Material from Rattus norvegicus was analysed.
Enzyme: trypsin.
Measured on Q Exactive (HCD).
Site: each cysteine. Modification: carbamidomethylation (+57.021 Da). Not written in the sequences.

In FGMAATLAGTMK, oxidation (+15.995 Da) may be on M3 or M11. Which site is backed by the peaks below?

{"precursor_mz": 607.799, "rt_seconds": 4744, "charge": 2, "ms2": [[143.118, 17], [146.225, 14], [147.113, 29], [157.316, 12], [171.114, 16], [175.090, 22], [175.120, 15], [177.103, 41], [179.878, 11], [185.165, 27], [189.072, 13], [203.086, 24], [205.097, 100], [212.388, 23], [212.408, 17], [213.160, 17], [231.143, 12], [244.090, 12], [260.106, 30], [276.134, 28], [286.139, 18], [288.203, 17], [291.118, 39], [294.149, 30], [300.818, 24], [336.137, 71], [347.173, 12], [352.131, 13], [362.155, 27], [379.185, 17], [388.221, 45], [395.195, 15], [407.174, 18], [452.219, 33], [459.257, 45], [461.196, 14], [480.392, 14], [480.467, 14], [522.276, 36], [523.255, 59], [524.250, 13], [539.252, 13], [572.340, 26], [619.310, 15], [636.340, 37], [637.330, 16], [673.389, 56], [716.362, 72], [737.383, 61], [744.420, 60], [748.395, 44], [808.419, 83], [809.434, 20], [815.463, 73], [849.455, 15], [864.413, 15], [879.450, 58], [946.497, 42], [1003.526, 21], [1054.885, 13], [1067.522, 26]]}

M11 bears the modification, and the peptide is FGMAATLAGTM[Oxidation]K. Localization to M11 is in line with b3 at 336.137, y7 at 737.383 and y8 at 808.419; localization to M3 is not.

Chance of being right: 0.99
Interpreted peaks: 147.113: y1; 294.149: y2; 395.195: y3; 452.219: y4; 523.255: y5; 636.340: y6; 737.383: y7; 808.419: y8; 879.450: y9; 1067.522: y11; 205.097: b2; 336.137: b3; 407.174: b4; 388.221: y4-CH4SO; 459.257: y5-CH4SO; 572.340: y6-CH4SO; 619.310: y6-NH3; 673.389: y7-CH4SO; 744.420: y8-CH4SO; 815.463: y9-CH4SO; 946.497: y10-CH4SO; 1003.526: y11-CH4SO; 177.103: a2; 260.106: int. GMA